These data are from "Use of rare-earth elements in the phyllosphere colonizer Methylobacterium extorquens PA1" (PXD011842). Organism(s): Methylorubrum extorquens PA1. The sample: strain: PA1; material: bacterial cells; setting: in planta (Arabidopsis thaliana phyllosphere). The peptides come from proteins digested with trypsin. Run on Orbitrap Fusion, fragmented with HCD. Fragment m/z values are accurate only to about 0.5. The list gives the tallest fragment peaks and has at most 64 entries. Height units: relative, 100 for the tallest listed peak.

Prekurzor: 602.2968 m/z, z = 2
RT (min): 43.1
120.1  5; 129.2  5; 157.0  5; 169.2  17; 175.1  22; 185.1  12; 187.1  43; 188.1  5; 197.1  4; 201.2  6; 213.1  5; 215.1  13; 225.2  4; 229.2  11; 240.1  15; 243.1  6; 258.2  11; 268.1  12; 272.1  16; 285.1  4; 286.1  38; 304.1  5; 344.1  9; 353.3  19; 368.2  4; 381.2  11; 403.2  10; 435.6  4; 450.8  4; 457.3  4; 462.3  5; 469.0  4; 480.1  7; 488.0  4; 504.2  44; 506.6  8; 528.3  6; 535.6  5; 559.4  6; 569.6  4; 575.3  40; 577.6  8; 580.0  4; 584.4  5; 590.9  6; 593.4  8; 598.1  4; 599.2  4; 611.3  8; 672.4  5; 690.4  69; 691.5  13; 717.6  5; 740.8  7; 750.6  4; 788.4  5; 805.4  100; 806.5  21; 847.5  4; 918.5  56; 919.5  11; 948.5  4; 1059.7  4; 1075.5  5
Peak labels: y1 (175.1), y2 (304.1), y3 (403.2), y4 (504.2), y5 (575.3), y6 (690.4), y7 (805.4), y8 (918.5), b2 (187.1), b3 (286.1), y1-H2O (157.0), y7-NH3 (788.4), b2-H2O (169.2), b3-H2O (268.1), b4-H2O (381.2), b6-H2O (611.3), a3 (258.2), precursor-H2O(2+) (593.4), y6 isotope (691.5), y7 isotope (806.5), y8 isotope (919.5)
Best hit: EGVLDDATVER, probability 99%
Mods: none
Formula: C49H82N14O21
Monoisotopic mass: 1202.5779 Da
Error: +1.0 ppm
Share of listed intensity explained: 67%